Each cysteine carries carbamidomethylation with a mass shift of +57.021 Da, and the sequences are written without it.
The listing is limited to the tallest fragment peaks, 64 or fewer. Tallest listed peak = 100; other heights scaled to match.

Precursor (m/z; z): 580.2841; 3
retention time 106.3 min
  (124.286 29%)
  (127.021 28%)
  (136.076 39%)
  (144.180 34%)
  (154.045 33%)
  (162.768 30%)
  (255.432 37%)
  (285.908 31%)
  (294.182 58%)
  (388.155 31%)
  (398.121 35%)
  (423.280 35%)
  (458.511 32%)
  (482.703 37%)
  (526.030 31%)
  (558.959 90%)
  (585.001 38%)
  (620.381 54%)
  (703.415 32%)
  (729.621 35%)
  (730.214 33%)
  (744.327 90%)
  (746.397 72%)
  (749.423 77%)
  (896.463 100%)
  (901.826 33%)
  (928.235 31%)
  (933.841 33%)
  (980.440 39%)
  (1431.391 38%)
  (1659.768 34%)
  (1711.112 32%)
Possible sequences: {"SKYDSYVM[Oxidation]ENVLFK": 0.90}
PTMs: oxidation on M8
Molecular formula: C79H119N17O25S
Calculated monoisotopic mass: 1737.8284 Da
Precursor error: +1.2 ppm
Explained intensity: 30%
Protein: Probable 2-methylcitrate dehydratase (PDH1, Q12428)
Location: 302-315
Precursor neutral mass: 1737.830 Da
Residues the ladder does not order: S1-Y6, N10-L12, F13-K14
Fragment assignments:
  (124.286 29%) "none"
  (127.021 28%) "none"
  (136.076 39%) "Imm-Y"
  (144.180 34%) "none"
  (154.045 33%) "none"
  (162.768 30%) "none"
  (255.432 37%) "none"
  (285.908 31%) "none"
  (294.182 58%) "y2"
  (388.155 31%) "none"
  (398.121 35%) "none"
  (423.280 35%) "none"
  (458.511 32%) "none"
  (482.703 37%) "none"
  (526.030 31%) "none"
  (558.959 90%) "none"
  (585.001 38%) "none"
  (620.381 54%) "y5"
  (703.415 32%) "none"
  (729.621 35%) "none"
  (730.214 33%) "none"
  (744.327 90%) "b6"
  (746.397 72%) "none"
  (749.423 77%) "y6"
  (896.463 100%) "y7"
  (901.826 33%) "none"
  (928.235 31%) "none"
  (933.841 33%) "none"
  (980.440 39%) "none"
  (1431.391 38%) "none"
  (1659.768 34%) "none"
  (1711.112 32%) "none"

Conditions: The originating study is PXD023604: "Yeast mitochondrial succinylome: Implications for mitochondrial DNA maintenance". The sample under study is from Saccharomyces cerevisiae. The study maps lysine succinylation of proteins in purified mitochondria of Saccharomyces cerevisiae. Mitoplasts from wild type and an LSC1 deletion strain (succinyl-CoA ligase subunit) were analysed in biological triplicates, with anti-succinyllysine enrichment and a protein background aliquot. Recorded for this sample: material: mitochondria (mitoplasts); genotype: wild type; extract: anti-succinyllysine enrichment. The protease here was trypsin. Run on LTQ Orbitrap Elite, fragmented with HCD.